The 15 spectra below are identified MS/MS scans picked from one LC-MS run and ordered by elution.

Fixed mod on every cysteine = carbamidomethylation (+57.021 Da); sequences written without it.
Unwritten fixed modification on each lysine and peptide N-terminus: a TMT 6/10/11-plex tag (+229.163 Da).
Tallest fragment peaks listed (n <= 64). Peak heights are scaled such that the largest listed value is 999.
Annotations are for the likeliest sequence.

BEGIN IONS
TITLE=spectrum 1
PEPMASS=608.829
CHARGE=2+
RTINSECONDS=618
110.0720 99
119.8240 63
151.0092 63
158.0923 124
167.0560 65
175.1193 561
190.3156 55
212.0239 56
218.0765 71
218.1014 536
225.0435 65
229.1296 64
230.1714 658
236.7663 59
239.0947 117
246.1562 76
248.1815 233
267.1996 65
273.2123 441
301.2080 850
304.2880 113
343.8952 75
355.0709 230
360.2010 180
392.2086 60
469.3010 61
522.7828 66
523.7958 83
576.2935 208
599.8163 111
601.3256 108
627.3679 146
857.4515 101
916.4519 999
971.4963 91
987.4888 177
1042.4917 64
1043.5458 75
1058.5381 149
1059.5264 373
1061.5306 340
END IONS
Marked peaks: y1 +R at 175.1193; y2 +A at 246.1562; y3 +N at 360.2010; y9 at 916.4519; b1 +A at 301.2080; b3 +PA at 469.3010; b5 +SA at 627.3679; b7 +TE at 857.4515; b8 +N at 971.4963; y1-17 at 158.0923; y2-17 at 229.1296; a1 at 273.2123; prec-18^2+ at 599.8163; tag ion at 230.1714
Leading candidate: APASATENAR, 99%

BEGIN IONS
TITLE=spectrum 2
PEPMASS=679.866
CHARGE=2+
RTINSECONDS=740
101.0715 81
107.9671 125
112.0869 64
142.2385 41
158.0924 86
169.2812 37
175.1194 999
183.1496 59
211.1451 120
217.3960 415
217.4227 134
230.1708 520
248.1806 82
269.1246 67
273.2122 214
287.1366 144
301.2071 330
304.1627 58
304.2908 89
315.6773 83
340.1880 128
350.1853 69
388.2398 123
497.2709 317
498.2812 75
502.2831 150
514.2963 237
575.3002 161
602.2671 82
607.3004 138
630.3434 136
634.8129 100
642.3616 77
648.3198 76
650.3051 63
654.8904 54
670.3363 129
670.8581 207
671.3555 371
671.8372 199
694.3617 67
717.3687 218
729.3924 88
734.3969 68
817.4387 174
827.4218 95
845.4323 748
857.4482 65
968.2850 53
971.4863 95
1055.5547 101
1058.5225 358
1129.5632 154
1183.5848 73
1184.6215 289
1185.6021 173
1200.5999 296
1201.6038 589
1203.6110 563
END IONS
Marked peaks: y1 +R at 175.1194; y2 +E at 304.1627; y4 +PL at 514.2963; y5 +Q at 642.3616; y6 +S at 729.3924; y7 +Q at 857.4482; y8 +N at 971.4863; y9 +S at 1058.5225; b1 +A at 301.2071; b2 +S at 388.2398; b3 +N at 502.2831; b4 +Q at 630.3434; b5 +S at 717.3687; b6 +Q at 845.4323; b8 +PL at 1055.5547; b9 +E at 1184.6215; y1-17 at 158.0924; y2-17 at 287.1366; y4-17 at 497.2709; b6-18 at 827.4218; a1 at 273.2122; a6 at 817.4387; prec-18^2+ at 670.8581; prec-17^2+ at 671.3555; int(PL-28) at 183.1496; int(PL) at 211.1451; int(PLE) at 340.1880; Q immonium at 101.0715; R-17 immonium at 112.0869; tag ion at 230.1708
Leading candidate: ASNQSQPLER, 99%

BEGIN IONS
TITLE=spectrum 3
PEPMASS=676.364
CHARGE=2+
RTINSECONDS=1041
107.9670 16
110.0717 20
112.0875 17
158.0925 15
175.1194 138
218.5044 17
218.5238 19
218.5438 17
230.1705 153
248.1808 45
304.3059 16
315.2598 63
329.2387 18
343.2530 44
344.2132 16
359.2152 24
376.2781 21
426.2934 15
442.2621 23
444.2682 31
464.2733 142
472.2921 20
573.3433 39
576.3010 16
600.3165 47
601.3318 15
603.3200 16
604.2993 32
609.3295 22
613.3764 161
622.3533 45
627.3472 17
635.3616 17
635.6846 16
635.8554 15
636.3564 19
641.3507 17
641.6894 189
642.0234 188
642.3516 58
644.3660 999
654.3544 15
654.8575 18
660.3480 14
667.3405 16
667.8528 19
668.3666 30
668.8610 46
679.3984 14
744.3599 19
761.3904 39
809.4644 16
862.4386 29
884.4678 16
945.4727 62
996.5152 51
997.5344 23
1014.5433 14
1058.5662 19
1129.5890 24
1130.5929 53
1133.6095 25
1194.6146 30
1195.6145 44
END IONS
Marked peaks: y1 +R at 175.1194; y5 at 603.3200; y6 +G at 660.3480; y7 +T at 761.3904; y8 +T at 862.4386; b1 +L at 343.2530; y1-17 at 158.0925; y7-17 at 744.3599; y9-64 at 945.4727; b2-64 at 426.2934; b8-64 at 1014.5433; a1 at 315.2598; prec-64^2+ at 644.3660; prec-17^2+ at 667.8528; R-17 immonium at 112.0875; tag ion at 230.1705
Leading candidate: LM(ox)TTGNNTVR, 90%

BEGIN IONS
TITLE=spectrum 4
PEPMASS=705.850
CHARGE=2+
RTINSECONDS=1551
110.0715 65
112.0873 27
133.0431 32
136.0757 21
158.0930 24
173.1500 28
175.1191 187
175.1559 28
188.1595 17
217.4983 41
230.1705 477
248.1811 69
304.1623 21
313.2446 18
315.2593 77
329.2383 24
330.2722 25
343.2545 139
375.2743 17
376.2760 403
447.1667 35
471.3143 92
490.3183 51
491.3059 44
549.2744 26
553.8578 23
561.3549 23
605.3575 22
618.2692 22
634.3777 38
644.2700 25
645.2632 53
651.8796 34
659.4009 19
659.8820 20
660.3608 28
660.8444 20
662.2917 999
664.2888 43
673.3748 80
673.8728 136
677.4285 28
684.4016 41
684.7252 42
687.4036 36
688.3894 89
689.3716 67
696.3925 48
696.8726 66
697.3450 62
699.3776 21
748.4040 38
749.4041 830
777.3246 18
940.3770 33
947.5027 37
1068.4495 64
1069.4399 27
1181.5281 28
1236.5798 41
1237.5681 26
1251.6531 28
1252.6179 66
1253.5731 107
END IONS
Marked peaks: y1 +R at 175.1191; y2 +E at 304.1623; y5 +PTC at 662.2917; y6 +D at 777.3246; y7 +Y at 940.3770; y8 +Q at 1068.4495; b1 +L at 343.2545; b2 +Q at 471.3143; b3 +Y at 634.3777; b4 +D at 749.4041; b6 +PT at 947.5027; b8 +CE at 1236.5798; y1-17 at 158.0930; y3-17 at 447.1667; y5-17 at 645.2632; a1 at 315.2593; R-17 immonium at 112.0873; C(cam) immonium at 133.0431; Y immonium at 136.0757; tag ion at 230.1705
Leading candidate: LQYDPTCER, 99%

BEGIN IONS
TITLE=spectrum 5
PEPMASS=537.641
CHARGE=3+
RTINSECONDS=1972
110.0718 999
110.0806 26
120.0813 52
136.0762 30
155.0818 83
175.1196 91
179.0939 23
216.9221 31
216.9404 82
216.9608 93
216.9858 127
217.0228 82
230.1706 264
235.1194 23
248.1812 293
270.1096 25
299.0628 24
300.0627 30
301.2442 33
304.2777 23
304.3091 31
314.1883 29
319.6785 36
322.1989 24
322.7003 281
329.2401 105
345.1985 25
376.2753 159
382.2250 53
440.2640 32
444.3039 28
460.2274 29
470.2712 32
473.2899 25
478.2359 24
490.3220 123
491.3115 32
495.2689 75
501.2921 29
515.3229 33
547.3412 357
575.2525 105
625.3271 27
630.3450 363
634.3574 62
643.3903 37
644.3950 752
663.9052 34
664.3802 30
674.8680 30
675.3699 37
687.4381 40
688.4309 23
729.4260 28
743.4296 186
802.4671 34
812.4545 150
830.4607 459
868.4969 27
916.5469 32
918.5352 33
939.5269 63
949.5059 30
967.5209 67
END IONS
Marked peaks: y1 +K at 376.2753; y2 +N at 490.3220; y3 +G at 547.3412; y4 +P at 644.3950; y4^2+ at 322.7003; b1 +V at 329.2401; b2 +W at 515.3229; b3 +D at 630.3450; b4 +I at 743.4296; b5 +S at 830.4607; b6 +H at 967.5209; y2-17 at 473.2899; y4-17^2+ at 314.1883; b5-18 at 812.4545; b6-18 at 949.5059; a1 at 301.2442; a5 at 802.4671; a6 at 939.5269; int(PG) at 155.0818; int(HP) at 235.1194; H immonium at 110.0718; tag ion at 230.1706
Leading candidate: VWDISHPGNK, 99%

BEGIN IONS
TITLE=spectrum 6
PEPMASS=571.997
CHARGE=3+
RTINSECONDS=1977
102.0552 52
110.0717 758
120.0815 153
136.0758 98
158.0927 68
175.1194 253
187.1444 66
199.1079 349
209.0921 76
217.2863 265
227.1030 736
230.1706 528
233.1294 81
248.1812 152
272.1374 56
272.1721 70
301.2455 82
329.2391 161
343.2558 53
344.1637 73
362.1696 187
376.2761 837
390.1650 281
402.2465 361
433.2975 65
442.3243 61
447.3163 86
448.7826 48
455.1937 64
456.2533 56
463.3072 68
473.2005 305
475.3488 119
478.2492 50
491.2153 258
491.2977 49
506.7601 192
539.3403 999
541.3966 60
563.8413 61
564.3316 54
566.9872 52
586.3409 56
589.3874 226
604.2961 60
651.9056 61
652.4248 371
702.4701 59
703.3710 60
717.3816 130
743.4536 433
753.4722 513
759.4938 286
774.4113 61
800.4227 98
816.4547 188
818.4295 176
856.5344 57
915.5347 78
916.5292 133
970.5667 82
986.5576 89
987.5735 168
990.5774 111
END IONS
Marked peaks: y1 +K at 376.2761; y2 +V at 475.3488; y3 +N at 589.3874; y4 +I at 702.4701; y5 +G at 759.4938; y6^2+ +H at 448.7826; b3 +QDL at 586.3409; b4 +M at 717.3816; b5 +T at 818.4295; b6^2+ +H at 478.2492; b7^2+ +G at 506.7601; b5-18 at 800.4227; H immonium at 110.0717; tag ion at 230.1706
Leading candidate: QDLMTHGINVK, 99%

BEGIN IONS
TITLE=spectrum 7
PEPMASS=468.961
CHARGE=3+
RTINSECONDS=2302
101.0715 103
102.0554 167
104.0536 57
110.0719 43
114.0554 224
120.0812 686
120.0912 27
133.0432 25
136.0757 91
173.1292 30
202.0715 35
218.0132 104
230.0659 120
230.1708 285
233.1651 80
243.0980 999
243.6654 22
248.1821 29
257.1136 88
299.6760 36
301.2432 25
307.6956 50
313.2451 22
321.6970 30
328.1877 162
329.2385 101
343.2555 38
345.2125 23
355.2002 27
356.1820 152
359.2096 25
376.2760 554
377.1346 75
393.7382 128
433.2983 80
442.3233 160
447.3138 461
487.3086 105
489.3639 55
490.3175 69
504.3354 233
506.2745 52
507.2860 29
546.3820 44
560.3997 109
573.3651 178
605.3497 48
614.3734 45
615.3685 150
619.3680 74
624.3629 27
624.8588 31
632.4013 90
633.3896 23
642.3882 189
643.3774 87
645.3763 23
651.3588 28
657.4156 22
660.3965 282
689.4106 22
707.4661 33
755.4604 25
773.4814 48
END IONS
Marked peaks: y1 +K at 376.2760; y2 +Q at 504.3354; b1 +V at 329.2385; b2 +I at 442.3233; b3 +M at 573.3651; b4 +S at 660.3965; b5 +L at 773.4814; y2-17 at 487.3086; y3-17 at 615.3685; b4-18 at 642.3882; a1 at 301.2432; a4 at 632.4013; Q immonium at 101.0715; M immonium at 104.0536; tag ion at 230.1708
Leading candidate: VIMSLQQK, 99%

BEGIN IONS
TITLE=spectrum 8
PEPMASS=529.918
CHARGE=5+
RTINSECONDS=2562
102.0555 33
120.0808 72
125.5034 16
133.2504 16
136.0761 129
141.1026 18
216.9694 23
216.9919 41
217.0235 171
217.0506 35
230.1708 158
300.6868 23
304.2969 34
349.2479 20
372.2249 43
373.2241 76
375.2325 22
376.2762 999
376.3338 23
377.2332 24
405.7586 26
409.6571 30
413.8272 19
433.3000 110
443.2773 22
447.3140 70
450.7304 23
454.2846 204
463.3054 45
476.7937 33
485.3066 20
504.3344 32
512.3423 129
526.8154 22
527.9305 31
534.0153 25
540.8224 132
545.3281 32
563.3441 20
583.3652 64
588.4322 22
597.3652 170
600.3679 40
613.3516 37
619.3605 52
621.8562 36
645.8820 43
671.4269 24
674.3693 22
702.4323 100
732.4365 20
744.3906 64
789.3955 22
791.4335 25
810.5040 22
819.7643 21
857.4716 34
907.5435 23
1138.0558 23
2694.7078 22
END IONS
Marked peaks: y1 +K at 376.2762; y2 +S at 463.3054; y3 +H at 600.3679; y3^2+ at 300.6868; y5 +PL at 810.5040; y5^2+ at 405.7586; y6^2+ +P at 454.2846; y9^2+ +YTA at 621.8562; b6^2+ at 476.7937; b7^2+ +Q at 540.8224; b8^2+ +L at 597.3652; b10^2+ +PI at 702.4323; E immonium at 102.0555; Y immonium at 136.0761; tag ion at 230.1708
Leading candidate: QLVRPEQLPIYTAPPLHSK, 99%

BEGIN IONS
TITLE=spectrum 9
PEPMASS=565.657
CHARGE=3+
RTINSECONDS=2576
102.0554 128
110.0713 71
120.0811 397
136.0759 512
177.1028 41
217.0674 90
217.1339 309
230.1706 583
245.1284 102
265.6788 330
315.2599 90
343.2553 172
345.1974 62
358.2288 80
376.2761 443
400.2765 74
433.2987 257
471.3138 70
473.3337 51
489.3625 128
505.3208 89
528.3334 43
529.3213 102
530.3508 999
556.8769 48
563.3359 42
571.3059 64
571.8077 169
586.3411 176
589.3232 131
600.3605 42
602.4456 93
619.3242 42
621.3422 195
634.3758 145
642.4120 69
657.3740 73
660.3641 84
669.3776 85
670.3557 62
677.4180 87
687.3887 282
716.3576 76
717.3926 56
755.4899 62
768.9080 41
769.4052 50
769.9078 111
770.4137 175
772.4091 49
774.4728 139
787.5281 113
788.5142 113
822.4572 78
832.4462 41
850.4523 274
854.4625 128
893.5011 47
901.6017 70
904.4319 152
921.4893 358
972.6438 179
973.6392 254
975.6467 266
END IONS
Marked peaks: y1 +K at 376.2761; y2 +G at 433.2987; y3 +P at 530.3508; y3^2+ at 265.6788; y4 +F at 677.4180; y5 +P at 774.4728; b1 +Q at 358.2288; b2 +L at 471.3138; b3 +D at 586.3411; b4 +T at 687.3887; b5 +Y at 850.4523; b6 +A at 921.4893; y10-18^2+ at 660.3641; b4-17 at 670.3557; b5-18 at 832.4462; a5 at 822.4572; int(PF-28) at 217.1339; int(PF) at 245.1284; F immonium at 120.0811; Y immonium at 136.0759; tag ion at 230.1706
Leading candidate: QLDTYAPFPGK, 99%

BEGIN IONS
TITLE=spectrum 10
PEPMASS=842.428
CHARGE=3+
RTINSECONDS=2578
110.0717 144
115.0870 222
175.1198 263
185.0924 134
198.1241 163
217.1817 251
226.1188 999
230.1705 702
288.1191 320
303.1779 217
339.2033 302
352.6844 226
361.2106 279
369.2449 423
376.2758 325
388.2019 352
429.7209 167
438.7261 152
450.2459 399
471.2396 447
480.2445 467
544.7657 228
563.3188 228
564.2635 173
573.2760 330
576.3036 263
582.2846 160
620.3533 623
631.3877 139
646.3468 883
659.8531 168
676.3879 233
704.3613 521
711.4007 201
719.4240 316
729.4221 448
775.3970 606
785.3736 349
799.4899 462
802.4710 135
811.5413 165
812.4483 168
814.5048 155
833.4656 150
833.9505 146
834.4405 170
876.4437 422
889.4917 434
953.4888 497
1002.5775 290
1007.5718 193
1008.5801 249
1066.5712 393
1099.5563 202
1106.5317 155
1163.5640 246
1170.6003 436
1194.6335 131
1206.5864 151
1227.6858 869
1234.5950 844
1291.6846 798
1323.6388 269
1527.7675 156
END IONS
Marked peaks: y1 +R at 175.1198; y2 +Q at 303.1779; y3 +F at 450.2459; y5 +GL at 620.3533; y6 +V at 719.4240; y8 +SM(ox) at 953.4888; y9 +L at 1066.5712; y10 +Q at 1194.6335; y11 +P at 1291.6846; y11^2+ at 646.3468; b3 +M(ox)QA at 576.3036; b4 +Q at 704.3613; b5 +A at 775.3970; b6 +T at 876.4437; b8 +TE at 1106.5317; b9 +G at 1163.5640; b10 +A at 1234.5950; y8-64 at 889.4917; y9-64 at 1002.5775; y11-64 at 1227.6858; b5-64 at 711.4007; b6-64 at 812.4483; b9-64 at 1099.5563; b10-64 at 1170.6003; int(GAP) at 226.1188; int(TEG) at 288.1191; int(PQL) at 339.2033; tag ion at 230.1705
Leading candidate: M(ox)QAQATTEGAPQLSM(ox)VGLFQR, 99%

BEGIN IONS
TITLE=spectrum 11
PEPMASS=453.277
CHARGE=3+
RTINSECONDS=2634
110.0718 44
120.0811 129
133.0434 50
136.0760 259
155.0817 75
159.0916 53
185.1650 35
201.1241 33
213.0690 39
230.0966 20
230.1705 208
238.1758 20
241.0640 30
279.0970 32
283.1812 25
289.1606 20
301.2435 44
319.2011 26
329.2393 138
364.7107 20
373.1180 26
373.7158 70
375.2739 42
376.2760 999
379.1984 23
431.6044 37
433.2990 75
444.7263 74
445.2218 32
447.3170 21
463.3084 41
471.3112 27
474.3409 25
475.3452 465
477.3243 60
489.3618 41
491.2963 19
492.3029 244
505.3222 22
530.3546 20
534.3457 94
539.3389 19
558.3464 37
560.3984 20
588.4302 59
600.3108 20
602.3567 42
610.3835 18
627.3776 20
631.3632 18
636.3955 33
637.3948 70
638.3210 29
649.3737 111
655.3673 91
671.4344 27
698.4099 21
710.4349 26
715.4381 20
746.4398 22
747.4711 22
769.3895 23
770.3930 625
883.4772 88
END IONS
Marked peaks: y1 +K at 376.2760; y2 +V at 475.3452; y2^2+ at 238.1758; y3 +L at 588.4302; b1 +V at 329.2393; b2 +Y at 492.3029; b3 +Y at 655.3673; b4 +D at 770.3930; b5 +L at 883.4772; a1 at 301.2435; a3 at 627.3776; int(YD) at 279.0970; Y immonium at 136.0760; tag ion at 230.1705
Leading candidate: VYYDLVK, 99%

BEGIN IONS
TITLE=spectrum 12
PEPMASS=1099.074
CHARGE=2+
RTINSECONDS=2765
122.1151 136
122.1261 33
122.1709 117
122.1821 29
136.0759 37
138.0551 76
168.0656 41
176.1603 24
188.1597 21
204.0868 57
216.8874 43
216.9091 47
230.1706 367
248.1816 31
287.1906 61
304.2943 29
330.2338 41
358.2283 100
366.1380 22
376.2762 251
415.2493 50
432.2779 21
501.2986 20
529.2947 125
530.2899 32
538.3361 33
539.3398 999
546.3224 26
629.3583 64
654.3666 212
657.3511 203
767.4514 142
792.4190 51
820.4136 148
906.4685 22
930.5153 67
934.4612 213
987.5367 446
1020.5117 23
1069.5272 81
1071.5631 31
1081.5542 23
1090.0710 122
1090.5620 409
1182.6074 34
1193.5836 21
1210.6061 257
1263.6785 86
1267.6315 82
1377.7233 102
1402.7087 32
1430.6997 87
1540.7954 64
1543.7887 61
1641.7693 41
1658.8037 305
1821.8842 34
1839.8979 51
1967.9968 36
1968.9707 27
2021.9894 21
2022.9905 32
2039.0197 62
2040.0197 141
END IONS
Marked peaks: y1 +K at 376.2762; y2 +Y at 539.3398; y3 +D at 654.3666; y4 +L at 767.4514; y5 +Y at 930.5153; y6 +G at 987.5367; y8 +YI at 1263.6785; y9 +N at 1377.7233; y10 +Y at 1540.7954; y13 +GNQ at 1839.8979; b1 +G at 287.1906; b2 +A at 358.2283; b3 +G at 415.2493; b4 +N at 529.2947; b5 +Q at 657.3511; b6 +Y at 820.4136; b7 +N at 934.4612; b9 +YI at 1210.6061; b10 +G at 1267.6315; b11 +Y at 1430.6997; b12 +L at 1543.7887; b13 +D at 1658.8037; b14 +Y at 1821.8842; b9-17 at 1193.5836; b13-17 at 1641.7693; a2 at 330.2338; a4 at 501.2986; a5 at 629.3583; a6 at 792.4190; a7 at 906.4685; a9 at 1182.6074; prec-18^2+ at 1090.0710; prec-17^2+ at 1090.5620; Y immonium at 136.0759; tag ion at 230.1706
Leading candidate: GAGNQYNYIGYLDYK, 99%

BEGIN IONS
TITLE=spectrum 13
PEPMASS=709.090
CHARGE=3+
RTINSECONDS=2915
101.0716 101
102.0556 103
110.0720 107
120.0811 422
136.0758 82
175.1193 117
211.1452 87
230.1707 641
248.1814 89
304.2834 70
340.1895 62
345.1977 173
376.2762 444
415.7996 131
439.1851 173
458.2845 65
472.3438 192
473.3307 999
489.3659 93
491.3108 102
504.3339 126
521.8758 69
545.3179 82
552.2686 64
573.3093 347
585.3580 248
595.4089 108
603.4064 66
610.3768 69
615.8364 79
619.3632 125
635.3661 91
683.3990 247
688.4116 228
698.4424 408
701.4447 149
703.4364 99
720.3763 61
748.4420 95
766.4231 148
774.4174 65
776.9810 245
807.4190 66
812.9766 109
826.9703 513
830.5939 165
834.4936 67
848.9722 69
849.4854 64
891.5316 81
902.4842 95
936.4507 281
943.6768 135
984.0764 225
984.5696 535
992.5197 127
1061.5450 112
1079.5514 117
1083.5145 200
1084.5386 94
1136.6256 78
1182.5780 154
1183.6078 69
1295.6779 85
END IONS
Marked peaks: y1 +K at 376.2762; y2 +P at 473.3307; y3 +K at 830.5939; y3^2+ at 415.7996; y4 +I at 943.6768; y4^2+ at 472.3438; y5^2+ +V at 521.8758; y6^2+ +F at 595.4089; y8^2+ +SE at 703.4364; y9^2+ +F at 776.9810; y10^2+ +D at 834.4936; b1 +D at 345.1977; b2 +L at 458.2845; b3 +D at 573.3093; b4 +F at 720.3763; b5 +S at 807.4190; b6 +E at 936.4507; b7 +F at 1083.5145; b8 +V at 1182.5780; b9 +I at 1295.6779; b10^2+ +K at 826.9703; a3 at 545.3179; E immonium at 102.0556; F immonium at 120.0811; tag ion at 230.1707
Leading candidate: DLDFSEFVIKPK, 99%

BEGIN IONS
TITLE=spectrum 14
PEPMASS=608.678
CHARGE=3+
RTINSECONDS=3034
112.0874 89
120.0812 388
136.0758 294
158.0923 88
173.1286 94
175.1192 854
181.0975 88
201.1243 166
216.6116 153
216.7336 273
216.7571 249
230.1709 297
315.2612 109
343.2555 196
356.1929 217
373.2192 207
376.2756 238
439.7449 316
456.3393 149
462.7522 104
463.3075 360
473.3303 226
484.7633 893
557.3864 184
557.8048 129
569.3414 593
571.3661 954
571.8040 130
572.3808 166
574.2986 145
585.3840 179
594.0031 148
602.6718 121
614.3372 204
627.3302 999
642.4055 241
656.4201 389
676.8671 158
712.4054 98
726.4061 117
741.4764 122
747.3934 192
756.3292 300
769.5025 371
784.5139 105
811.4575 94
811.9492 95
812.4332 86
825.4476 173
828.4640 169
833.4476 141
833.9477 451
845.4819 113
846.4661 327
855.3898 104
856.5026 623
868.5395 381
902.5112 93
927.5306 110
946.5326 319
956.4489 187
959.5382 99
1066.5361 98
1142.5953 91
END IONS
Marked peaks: y1 +R at 175.1192; y6 at 756.3292; y7 +V at 855.3898; y8 +T at 956.4489; b1 +L at 343.2555; b2 +L at 456.3393; b3 +E at 585.3840; b4 +A at 656.4201; b5 +L at 769.5025; b13^2+ at 825.4476; y1-17 at 158.0923; a1 at 315.2612; a3 at 557.3864; prec-18^3+ at 602.6718; R-17 immonium at 112.0874; tag ion at 230.1709
Leading candidate: LLEALVTVADEEHR, 90%

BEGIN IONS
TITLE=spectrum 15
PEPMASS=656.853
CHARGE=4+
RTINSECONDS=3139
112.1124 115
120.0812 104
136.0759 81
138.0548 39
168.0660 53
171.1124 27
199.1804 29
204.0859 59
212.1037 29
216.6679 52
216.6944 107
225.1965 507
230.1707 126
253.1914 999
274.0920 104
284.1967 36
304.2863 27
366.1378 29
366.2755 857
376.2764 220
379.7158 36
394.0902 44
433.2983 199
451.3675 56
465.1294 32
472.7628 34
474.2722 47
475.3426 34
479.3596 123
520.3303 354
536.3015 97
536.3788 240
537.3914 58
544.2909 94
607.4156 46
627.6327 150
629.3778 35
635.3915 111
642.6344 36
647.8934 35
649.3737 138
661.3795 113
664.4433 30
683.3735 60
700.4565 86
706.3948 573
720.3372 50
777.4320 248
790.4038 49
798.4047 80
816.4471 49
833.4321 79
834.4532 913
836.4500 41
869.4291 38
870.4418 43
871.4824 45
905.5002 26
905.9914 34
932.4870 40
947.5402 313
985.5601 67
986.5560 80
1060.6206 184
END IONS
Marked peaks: y1 +K at 376.2764; y2 +V at 475.3426; y11^2+ at 790.4038; y16^3+ at 706.3948; b4 at 720.3372; b5 +L at 833.4321; b6 +V at 932.4870; F immonium at 120.0812; Y immonium at 136.0759; tag ion at 230.1707
Leading candidate: DYPDLVLPNFDMLYSHVK, 90%

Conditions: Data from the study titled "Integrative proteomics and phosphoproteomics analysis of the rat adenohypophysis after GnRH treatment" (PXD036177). The biological source of the sample is Rattus norvegicus. Sample conditions: material: adenohypophysis; multiplexed conditions: negative control and GnRH (gonadorelin) treated. Digestion: trypsin. The mass spectrometer used was Q Exactive HF, with HCD as the fragmentation method.